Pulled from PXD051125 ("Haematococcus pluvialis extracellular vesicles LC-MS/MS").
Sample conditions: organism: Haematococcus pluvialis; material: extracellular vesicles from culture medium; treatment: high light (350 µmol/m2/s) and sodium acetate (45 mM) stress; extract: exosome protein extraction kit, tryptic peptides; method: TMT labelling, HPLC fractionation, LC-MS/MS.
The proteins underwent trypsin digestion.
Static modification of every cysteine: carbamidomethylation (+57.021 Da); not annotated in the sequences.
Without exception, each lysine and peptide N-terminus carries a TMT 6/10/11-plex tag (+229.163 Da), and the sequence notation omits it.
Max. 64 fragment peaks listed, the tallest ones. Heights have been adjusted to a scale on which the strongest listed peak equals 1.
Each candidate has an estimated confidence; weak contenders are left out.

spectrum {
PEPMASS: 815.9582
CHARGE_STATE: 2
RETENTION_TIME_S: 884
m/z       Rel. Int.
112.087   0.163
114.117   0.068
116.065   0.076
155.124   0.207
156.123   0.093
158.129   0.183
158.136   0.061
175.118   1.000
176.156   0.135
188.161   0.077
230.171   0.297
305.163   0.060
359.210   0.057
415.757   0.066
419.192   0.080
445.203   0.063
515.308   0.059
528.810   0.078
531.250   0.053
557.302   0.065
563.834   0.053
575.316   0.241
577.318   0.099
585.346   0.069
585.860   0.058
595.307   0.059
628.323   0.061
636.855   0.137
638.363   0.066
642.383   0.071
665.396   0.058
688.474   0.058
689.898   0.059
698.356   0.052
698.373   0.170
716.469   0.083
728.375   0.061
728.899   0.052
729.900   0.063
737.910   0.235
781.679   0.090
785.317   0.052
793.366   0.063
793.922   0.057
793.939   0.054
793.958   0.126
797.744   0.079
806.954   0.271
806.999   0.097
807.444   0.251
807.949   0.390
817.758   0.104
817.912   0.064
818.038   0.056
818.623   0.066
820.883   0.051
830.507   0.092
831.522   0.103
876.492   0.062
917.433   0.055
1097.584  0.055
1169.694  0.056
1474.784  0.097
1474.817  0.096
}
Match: EKNPELTGER
Posterior probability: 95%
Could also be: nothing close
Modifications: only the fixed ones
Elemental formula: C64[13C]8H121N17[15N]2O23
Precursor mass error: -4.5 ppm
Bonds covered: 6 of 9
Precursor neutral mass: 1629.902 Da
Order taken from the database: P4-E5, T7-E9
Annotation: 175.12 -> y1 +R | 575.32 -> y5 | 636.86 -> y9++ | 359.21 -> b1 +E | 716.47 -> b2 +K | 830.51 -> b3 +N | 528.81 -> b5++ +PE | 1169.69 -> b6 +L | 585.35 -> b6++ | 728.90 -> b9++ +TGE | 445.20 -> y4-NH3 | 557.30 -> y5-H2O | 688.47 -> a2 | 806.95 -> precursor-H2O++ | 807.44 -> precursor-NH3++ | 112.09 -> imm(R-NH3) | 230.17 -> tag ion | 807.95 -> precursor-NH3++ iso1